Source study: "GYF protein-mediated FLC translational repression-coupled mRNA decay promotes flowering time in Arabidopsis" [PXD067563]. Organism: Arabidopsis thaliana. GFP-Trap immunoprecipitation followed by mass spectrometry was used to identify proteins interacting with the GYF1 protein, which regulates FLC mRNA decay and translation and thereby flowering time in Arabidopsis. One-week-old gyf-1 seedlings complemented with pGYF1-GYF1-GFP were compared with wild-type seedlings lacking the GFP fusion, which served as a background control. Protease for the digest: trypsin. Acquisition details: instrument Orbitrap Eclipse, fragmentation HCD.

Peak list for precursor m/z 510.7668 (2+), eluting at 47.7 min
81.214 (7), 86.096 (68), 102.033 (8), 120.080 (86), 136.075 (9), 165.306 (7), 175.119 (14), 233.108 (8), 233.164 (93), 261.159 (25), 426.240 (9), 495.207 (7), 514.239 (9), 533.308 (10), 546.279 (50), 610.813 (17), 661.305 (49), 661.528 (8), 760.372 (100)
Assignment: FIVDGQWR (very strong)
PTMs: none
Calculated monoisotopic mass: 1019.5189 Da
Precursor error: +0.2 ppm
Explained intensity: 83%
Neutral mass: 1019.519 Da
Assignments:
81.214 7 ?
86.096 68 Imm-L/I
102.033 8 ?
120.080 86 Imm-F
136.075 9 ?
165.306 7 ?
175.119 14 y1
233.108 8 ?
233.164 93 a2
261.159 25 b2
426.240 9 ?
495.207 7 ?
514.239 9 ?
533.308 10 ?
546.279 50 y4
610.813 17 ?
661.305 49 y5
661.528 8 ?
760.372 100 y6